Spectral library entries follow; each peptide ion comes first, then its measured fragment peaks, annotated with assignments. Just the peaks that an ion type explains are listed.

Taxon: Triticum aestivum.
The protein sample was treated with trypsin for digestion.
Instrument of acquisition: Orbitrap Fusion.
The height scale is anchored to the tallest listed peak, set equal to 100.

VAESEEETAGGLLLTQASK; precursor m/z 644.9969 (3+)
{129.102, 100} y1-H2O, {130.086, 13} y1-NH3, {143.118, 52} a2, {147.113, 28} y1, {171.113, 29} b2, {228.134, 29} int. GGL, {230.113, 13} int. TQ, {234.144, 22} y2
{305.182, 27} y3, {433.241, 23} y4, {534.288, 88} y5, {647.371, 99} y6, {760.456, 66} y7, {987.585, 35} y10, {1042.432, 13} b11-H2O, {1060.441, 23} b11
Conf.: 0.99